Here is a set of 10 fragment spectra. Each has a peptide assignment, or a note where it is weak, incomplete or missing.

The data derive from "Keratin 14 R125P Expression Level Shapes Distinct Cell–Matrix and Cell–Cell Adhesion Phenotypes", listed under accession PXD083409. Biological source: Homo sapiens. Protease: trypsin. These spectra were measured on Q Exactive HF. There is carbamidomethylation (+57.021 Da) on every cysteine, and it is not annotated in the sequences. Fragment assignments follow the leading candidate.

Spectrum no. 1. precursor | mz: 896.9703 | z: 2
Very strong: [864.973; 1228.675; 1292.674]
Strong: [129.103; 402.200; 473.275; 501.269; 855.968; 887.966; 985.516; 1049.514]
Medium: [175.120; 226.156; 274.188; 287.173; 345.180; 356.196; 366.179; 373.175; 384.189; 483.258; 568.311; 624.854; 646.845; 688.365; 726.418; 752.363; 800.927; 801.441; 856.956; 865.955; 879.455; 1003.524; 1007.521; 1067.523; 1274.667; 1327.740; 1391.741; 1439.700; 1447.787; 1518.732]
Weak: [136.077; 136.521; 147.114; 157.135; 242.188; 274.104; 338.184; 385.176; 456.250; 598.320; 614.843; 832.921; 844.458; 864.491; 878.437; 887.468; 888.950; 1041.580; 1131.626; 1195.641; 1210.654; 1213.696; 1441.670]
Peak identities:
175.12	y(1) +R
752.36	y(6)
1067.52	y(8) +W(+15.99)I
1292.67	y(10) +PK
646.85	y(10)^2
1391.74	y(11) +V
832.92	y(14)^2 +GTD
287.17	b(3) +KGT
402.20	b(4) +D
501.27	b(5) +V
598.32	b(6) +P
726.42	b(7) +K
1041.58	b(9) +W(+15.99)I
688.37	y(6)-CH4SO
1003.52	y(8)-CH4SO
1049.51	y(8)-H2O
1131.63	y(9)-CH4SO
1228.68	y(10)-CH4SO
1274.67	y(10)-H2O
614.84	y(10)-CH4SO^2
1327.74	y(11)-CH4SO
800.93	y(14)-CH4SO^2
384.19	b(4)-H2O
385.18	b(4)-NH3
483.26	b(5)-H2O
473.28	a(5)
864.97	parent-CH4SO^2
887.97	parent-H2O^2
274.10	int(GTD)
373.18	int(GTDV)
Sequences that fit:
- KGTDVPKW(+15.99)ISIM(+15.99)TER	likely, 75%

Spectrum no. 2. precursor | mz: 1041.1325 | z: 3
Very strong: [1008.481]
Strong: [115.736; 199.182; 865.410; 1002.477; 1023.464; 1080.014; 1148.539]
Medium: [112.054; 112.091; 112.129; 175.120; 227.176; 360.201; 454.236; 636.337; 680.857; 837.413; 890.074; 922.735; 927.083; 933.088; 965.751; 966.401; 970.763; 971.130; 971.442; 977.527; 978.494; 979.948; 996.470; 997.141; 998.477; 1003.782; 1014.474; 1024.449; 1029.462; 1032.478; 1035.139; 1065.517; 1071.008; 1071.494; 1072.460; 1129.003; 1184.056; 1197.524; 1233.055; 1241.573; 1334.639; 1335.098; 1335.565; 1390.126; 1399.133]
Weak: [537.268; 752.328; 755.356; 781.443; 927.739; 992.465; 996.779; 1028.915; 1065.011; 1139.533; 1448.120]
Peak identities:
175.12	y(1) +R
537.27	y(5)
636.34	y(6) +V
454.24	y(8)^2 +RD
1028.92	y(19)^2
1072.46	y(20)^2 +S
1129.00	y(21)^2 +L
1197.52	y(22)^2 +H
1233.06	y(23)^2 +A
922.74	y(26)^3 +GED
1448.12	y(27)^2 +E
965.75	y(27)^3
227.18	b(2) +LL
865.41	b(8)
978.49	b(9) +L
1065.52	b(10) +S
755.36	y(15)-H3PO4^2
979.95	y(19)-H3PO4^2
1023.46	y(20)-H3PO4^2
1080.01	y(21)-H3PO4^2
1148.54	y(22)-H3PO4^2
1184.06	y(23)-H3PO4^2
1241.57	y(24)-H3PO4^2
1399.13	y(27)-H3PO4^2
1335.10	b(25)-NH3^2
199.18	a(2)
837.41	a(8)
1008.48	parent-H3PO4^3
1035.14	parent-H2O^3
Sequences that fit:
- LLEGEDAHLSSSQFS(+79.97)SGSQSSRDVTSSSR	unlikely, 20%
- LLEGEDAHLSSSQFSSGSQSS(+79.97)RDVTSSSR	unlikely, 20%
- LLEGEDAHLSSSQFSS(+79.97)GSQSSRDVTSSSR	unlikely, 15%
- LLEGEDAHLSSSQFSSGS(+79.97)QSSRDVTSSSR	unlikely, 15%
The doubt is over which residue is modified.

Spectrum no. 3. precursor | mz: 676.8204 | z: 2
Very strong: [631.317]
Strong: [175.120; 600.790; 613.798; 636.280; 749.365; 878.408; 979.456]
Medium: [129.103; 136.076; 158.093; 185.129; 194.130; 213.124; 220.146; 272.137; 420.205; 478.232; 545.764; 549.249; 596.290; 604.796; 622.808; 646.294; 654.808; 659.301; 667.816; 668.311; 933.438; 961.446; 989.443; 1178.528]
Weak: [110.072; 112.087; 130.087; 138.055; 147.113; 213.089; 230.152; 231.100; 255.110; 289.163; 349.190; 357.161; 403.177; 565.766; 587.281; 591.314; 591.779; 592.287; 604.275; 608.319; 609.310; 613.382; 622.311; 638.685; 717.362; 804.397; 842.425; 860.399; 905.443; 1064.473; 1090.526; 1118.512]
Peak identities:
175.12	y(1) +R
289.16	y(2) +N
604.28	y(5) +EGE
717.36	y(6) +L
636.28	b(5)
749.37	b(6) +L
878.41	b(7) +E
1064.47	b(9) +GE
1178.53	b(10) +N
158.09	y(1)-NH3
272.14	y(2)-NH3
860.40	b(7)-H2O
667.82	parent-H2O^2
668.31	parent-NH3^2
112.09	Imm-R-NH3
Sequences that fit:
- RQAS(+79.97)ILEGENR	probable, 85%
Chemical formula: C51H90N19O22P
Share of listed intensity explained: 28%
From protein: Coiled-coil domain-containing protein 33 (CCDC33, Q8N5R6)

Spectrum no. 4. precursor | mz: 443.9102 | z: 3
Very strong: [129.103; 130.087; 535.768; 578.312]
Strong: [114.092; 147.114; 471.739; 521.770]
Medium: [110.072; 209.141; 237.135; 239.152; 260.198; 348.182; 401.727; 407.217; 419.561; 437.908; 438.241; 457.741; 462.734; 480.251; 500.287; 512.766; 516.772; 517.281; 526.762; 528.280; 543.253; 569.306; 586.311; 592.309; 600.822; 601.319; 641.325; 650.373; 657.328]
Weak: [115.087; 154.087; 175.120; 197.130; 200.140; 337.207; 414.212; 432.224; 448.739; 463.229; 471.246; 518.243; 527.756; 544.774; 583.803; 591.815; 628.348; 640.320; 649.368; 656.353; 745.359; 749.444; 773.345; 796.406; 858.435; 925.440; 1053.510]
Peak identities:
147.11	y(1) +K
260.20	y(2) +I
337.21	y(5)^2 +REQ
401.73	y(6)^2 +E
516.77	y(8)^2 +TE
528.28	b(4)
657.33	b(5) +E
407.22	b(6)^2 +R
471.74	b(7)^2 +E
535.77	b(8)^2 +Q
592.31	b(9)^2 +I
129.10	y(1)-H2O
130.09	y(1)-NH3
586.31	y(9)-NH3^2
796.41	b(6)-NH3
925.44	b(7)-NH3
462.73	b(7)-H2O^2
463.23	b(7)-NH3^2
1053.51	b(8)-NH3
526.76	b(8)-H2O^2
583.80	b(9)-NH3^2
114.09	a(1)
500.29	a(4)
437.91	parent-H2O^3
414.21	int(REQ)
543.25	int(EREQ)
438.24	parent-H2O^3 iso1
Sequences that fit:
- (+42.01)-VRTEEREQIK	likely, 80%

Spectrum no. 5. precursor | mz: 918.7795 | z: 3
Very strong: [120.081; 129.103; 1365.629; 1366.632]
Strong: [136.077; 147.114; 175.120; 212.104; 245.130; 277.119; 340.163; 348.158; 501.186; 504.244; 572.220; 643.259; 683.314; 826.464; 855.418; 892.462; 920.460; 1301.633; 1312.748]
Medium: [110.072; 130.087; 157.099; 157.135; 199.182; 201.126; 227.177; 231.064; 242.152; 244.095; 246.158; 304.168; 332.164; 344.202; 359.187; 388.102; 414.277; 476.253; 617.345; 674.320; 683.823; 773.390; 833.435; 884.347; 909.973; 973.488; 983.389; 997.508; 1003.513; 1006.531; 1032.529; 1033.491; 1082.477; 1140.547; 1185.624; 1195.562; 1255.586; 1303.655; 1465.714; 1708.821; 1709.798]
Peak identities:
147.11	y(1) +K
1365.63	y(11)
683.31	y(11)^2
1708.82	y(14) +PFV
157.10	b(2) +GV
304.17	b(3) +F
504.24	b(5) +EA
617.35	b(6) +I
130.09	y(1)-NH3
1301.63	y(11)-CH4SO
674.32	y(11)-H2O^2
129.10	a(2)
476.25	a(5)
332.16	int(SPF)
344.20	int(PFV)
348.16	int(FEA)
120.08	Imm-F
1366.63	y(11) iso1
Sequences that fit:
- GVFEAIVDQSPFVPEETM(+15.99)EEQKTK	possible, 40%

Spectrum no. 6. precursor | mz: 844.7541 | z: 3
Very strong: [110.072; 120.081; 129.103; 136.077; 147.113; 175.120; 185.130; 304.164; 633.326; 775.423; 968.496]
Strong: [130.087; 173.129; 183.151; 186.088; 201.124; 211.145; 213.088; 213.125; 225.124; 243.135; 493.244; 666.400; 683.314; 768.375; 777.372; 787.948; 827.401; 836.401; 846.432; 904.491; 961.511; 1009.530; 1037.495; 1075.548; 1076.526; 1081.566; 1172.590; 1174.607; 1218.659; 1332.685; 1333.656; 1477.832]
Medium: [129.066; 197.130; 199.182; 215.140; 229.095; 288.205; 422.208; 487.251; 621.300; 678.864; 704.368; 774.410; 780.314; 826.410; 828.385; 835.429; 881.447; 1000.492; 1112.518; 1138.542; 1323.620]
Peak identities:
147.11	y(1) +K
422.21	y(3) +M(+15.99)Q
493.24	y(4) +A
621.30	y(5) +Q
768.38	y(6) +F
881.45	y(7) +L
968.50	y(8) +S
1081.57	y(9) +I
213.13	b(2) +(+42.01)-AV
777.37	b(7)
1037.50	b(9) +PY
1138.54	b(10) +T
1323.62	b(12) +GQ
826.41	b(15)^2 +QIS
129.10	y(1)-H2O
130.09	y(1)-NH3
904.49	y(8)-CH4SO
185.13	a(2)
120.08	Imm-F
136.08	Imm-Y
Sequences that fit:
- (+42.01)-AVTGYKDPYTGQQISLFQAM(+15.99)QK	likely, 80%

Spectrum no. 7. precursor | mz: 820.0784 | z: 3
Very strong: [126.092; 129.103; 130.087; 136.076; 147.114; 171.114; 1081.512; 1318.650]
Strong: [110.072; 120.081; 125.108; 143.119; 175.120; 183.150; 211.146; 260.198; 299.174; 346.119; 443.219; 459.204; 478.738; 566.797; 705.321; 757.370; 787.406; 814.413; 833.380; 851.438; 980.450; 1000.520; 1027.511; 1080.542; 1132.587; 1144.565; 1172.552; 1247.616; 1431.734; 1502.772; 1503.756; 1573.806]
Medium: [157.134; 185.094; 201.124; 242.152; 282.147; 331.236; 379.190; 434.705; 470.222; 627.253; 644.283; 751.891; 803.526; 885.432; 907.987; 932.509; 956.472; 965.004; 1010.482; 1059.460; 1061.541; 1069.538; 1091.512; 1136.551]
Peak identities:
147.11	y(1) +K
260.20	y(2) +L
331.24	y(3) +A
932.51	y(8)
1061.54	y(9) +E
1132.59	y(10) +A
566.80	y(10)^2
1247.62	y(11) +D
1318.65	y(12) +A
1431.73	y(13) +I
1502.77	y(14) +A
751.89	y(14)^2
1573.81	y(15) +A
787.41	y(15)^2
851.44	y(16)^2 +Q
907.99	y(17)^2 +L
965.00	y(18)^2 +N
1000.52	y(19)^2 +A
1080.54	y(20)^2 +C
1144.57	y(21)^2 +Q
171.11	b(1) +(+42.01)-K
299.17	b(2) +Q
459.20	b(3) +C
644.28	b(5) +AN
757.37	b(6) +L
379.19	b(6)^2
885.43	b(7) +Q
443.22	b(7)^2
956.47	b(8) +A
478.74	b(8)^2
1027.51	b(9) +A
129.10	y(1)-H2O
130.09	y(1)-NH3
282.15	b(2)-NH3
627.25	b(5)-NH3
434.71	b(7)-NH3^2
470.22	b(8)-NH3^2
1010.48	b(9)-NH3
1091.51	b(20)-NH3^2
143.12	a(1)
814.41	parent-NH3^3
242.15	int(LQ)
346.12	int(CAN)
Sequences that fit:
- (+42.01)-KQCANLQAAIADAEQRGEMALK	probable, 90%
Chemical formula: C101H172N32O35S2
Share of listed intensity explained: 68%

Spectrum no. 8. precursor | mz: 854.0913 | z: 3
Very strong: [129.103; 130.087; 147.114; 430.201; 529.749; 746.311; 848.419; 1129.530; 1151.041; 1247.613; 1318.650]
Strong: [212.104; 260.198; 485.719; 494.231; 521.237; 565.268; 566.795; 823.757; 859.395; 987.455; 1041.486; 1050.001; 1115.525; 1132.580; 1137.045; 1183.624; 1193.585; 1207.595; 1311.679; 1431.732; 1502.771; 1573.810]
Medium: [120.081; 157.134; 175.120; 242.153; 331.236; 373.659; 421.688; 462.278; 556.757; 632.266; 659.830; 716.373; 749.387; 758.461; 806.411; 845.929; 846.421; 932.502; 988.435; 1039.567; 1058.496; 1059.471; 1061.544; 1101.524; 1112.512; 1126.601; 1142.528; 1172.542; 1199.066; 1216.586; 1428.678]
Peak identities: no assignments
Sequences that fit: unidentified

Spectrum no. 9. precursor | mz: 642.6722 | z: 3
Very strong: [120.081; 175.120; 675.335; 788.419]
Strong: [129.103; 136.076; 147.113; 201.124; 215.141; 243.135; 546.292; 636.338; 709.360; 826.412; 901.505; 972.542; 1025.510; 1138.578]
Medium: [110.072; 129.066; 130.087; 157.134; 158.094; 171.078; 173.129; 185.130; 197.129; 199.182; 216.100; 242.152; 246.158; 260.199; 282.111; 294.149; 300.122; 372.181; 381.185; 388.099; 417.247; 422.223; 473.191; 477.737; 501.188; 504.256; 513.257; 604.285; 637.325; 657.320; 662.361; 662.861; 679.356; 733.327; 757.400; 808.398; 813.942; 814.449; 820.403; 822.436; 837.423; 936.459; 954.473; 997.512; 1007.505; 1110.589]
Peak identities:
175.12	y(1) +R
417.25	y(3) +IE
546.29	y(4) +E
675.34	y(5) +E
788.42	y(6) +L
901.51	y(7) +L
972.54	y(8) +A
679.36	y(11)^2 +QEQ
757.40	y(12)^2 +R
813.94	y(13)^2 +L
300.12	b(2) +(+42.01)-EQ
826.41	b(6)
954.47	b(7) +Q
477.74	b(7)^2
1025.51	b(8) +A
513.26	b(8)^2
1138.58	b(9) +L
158.09	y(1)-NH3
657.32	y(5)-H2O
282.11	b(2)-H2O
808.40	b(6)-H2O
936.46	b(7)-H2O
1007.51	b(8)-H2O
504.26	b(8)-H2O^2
997.51	a(8)
157.13	int(AL-CO)
185.13	int(AL)
215.14	int(LE-CO)
242.15	int(QL)
243.14	int(LE)
372.18	int(LEE)
814.45	y(13)^2 iso1
Sequences that fit:
- (+42.01)-EQLRQEQALLEEIER	likely, 75%

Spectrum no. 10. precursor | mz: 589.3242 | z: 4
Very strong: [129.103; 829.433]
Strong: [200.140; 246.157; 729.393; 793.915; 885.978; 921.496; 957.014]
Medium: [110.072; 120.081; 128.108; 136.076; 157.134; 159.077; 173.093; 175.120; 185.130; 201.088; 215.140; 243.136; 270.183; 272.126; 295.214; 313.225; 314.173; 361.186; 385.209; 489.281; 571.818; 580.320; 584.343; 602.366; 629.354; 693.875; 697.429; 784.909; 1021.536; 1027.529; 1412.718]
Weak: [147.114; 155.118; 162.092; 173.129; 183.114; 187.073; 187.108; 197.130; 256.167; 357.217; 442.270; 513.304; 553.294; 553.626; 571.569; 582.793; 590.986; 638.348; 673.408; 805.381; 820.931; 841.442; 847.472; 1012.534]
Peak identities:
175.12	y(1) +R
246.16	y(2) +A
921.50	y(16)^2
957.01	y(17)^2 +A
638.35	y(17)^3
1021.54	y(18)^2 +E
571.57	y(20)^4 +LK
185.13	b(2) +AL
313.23	b(3) +K
442.27	b(4) +E
513.30	b(5) +A
1012.53	y(18)-H2O^2
295.21	b(3)-H2O
157.13	a(2)
120.08	Imm-F
136.08	Imm-Y
571.82	y(20)^4 iso1
Sequences that fit:
- ALKEANGYVLFGKPM(+15.99)VVQFAR	possible, 40%